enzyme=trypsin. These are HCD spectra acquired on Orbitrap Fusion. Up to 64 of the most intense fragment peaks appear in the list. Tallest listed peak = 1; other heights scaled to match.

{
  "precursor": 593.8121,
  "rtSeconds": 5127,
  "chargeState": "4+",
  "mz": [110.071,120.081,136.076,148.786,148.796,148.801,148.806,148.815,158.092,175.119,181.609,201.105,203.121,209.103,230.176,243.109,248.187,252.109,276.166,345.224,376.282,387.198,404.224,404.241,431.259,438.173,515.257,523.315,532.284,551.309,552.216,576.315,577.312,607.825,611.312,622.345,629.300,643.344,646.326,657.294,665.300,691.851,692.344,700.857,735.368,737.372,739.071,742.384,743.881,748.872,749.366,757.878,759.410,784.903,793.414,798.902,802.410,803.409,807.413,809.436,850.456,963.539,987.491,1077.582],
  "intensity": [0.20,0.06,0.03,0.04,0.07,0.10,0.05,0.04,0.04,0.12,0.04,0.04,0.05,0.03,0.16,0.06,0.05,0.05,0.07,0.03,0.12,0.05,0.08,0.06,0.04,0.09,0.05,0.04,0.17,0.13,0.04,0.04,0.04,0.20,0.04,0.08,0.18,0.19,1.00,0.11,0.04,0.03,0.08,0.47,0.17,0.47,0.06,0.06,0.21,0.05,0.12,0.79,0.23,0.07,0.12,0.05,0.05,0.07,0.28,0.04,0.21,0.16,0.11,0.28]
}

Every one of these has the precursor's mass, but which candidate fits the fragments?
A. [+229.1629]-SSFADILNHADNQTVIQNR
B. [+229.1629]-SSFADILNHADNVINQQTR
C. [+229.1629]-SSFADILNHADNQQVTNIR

B = [+229.1629]-SSFADILNHADNVINQQTR.

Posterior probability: 99%
Peaks accounted for:
  110.071 imm. H
  120.081 imm. F
  158.092 y1-NH3
  175.119 y1
  209.103 int(HA)
  243.109 int(NQ)
  252.109 int(NH)
  276.166 y2
  387.198 y3-NH3
  404.224 y3
  404.241 b2
  438.173 int(NHAD)
  515.257 y4-NH3
  523.315 a3
  532.284 y4
  551.309 b3
  607.825 b9++
  622.345 b4
  629.300 y5-NH3
  643.344 b10++
  646.326 y5
  691.851 b11-H2O++
  692.344 b11-NH3++
  700.857 b11++
  737.372 b5
  742.384 y6-NH3
  748.872 b12-H2O++
  749.366 b12-NH3++
  757.878 b12++
  759.410 y6
  798.902 b13-NH3++
  807.413 b13++
  809.436 y14-H2O++
  850.456 b6
  963.539 b7
  1077.582 b8